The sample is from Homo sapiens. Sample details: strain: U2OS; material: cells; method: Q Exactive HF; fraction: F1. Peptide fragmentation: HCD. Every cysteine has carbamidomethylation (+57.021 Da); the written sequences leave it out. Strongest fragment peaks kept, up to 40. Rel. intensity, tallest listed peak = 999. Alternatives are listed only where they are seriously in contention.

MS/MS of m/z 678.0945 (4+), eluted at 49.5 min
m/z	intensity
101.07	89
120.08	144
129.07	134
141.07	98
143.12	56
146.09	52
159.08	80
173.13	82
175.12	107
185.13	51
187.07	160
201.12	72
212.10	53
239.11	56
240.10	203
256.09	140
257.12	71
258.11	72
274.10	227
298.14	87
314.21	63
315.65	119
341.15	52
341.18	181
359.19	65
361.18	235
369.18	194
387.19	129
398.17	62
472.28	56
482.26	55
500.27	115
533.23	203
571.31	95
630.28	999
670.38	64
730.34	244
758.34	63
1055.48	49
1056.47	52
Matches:
  (+42.01)-QSSKADSLLAVVKREPAEQPGDGER - probable
Chemical formula: C113H189N35O42; Explained intensity: 57%; Precursor neutral mass: 2708.349 Da; Order taken from the database: Q1-S2, S3-E15, P16-E18, G21-D22, G23-E24
Fragment annotation:
101.07 imm Q
175.12 y1
240.10 b2-H2O
256.09 int(ADS-H2O)
258.11 b2
274.10 int(ADS)
298.14 int(EPA)
314.21 int(SLL)
315.65 y6(2+)
361.18 y3
387.19 int(ADSL)
398.17 int(QPGD)
533.23 y5
630.28 y6
758.34 y7
1055.48 y10
1056.47 y10 13C